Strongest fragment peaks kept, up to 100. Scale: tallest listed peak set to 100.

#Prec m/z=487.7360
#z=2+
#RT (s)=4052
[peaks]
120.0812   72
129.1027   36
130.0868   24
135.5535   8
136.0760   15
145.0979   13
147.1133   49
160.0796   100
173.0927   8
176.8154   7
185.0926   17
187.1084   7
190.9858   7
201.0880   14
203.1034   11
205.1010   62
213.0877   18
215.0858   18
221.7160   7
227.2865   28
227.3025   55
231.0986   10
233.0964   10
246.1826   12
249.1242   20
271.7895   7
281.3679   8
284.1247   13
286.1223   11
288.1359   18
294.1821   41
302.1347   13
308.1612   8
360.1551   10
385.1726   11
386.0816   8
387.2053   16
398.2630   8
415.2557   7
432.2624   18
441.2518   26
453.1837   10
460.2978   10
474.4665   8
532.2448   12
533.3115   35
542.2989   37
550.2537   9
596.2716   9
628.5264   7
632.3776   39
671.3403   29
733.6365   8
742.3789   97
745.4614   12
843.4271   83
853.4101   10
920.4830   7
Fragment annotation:
m/z 147.1133: y1
m/z 294.1821: y2
m/z 441.2518: y3
m/z 542.2989: y4
m/z 671.3403: y5
m/z 742.3789: y6
m/z 843.4271: y7
m/z 233.0964: b2
m/z 129.1027: y1-H2O
m/z 130.0868: y1-NH3
m/z 215.0858: b2-H2O
m/z 286.1223: b3-H2O
m/z 205.1010: a2
m/z 145.0979: internal TA-CO
m/z 173.0927: internal TA
m/z 201.0880: internal AE
m/z 203.1034: internal ET-CO
m/z 213.0877: internal ET-H2O
m/z 231.0986: internal ET
m/z 249.1242: internal TF
m/z 284.1247: internal TAE-H2O
m/z 302.1347: internal TAE
m/z 120.0812: immonium F
Candidate: MTAETFFK
Match probability: 0.99
Mods: none
Elemental formula: C45H67N9O13S
Monoisotopic mass: 973.4579 Da
Share of listed intensity explained: 56%
Bonds covered: 7 of 7
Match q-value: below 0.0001
Measured neutral mass: 973.457 Da

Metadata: Organism: Arabidopsis thaliana. Conditions of this sample: strain: Col-0; material: seedlings, 7-day-old; extract: streptavidin pull-down of biotinylated proteins, on-bead trypsin digest. Protein cleavage by trypsin. Mass spectrometer: Orbitrap Exploris 480. Fragmentation method: HCD.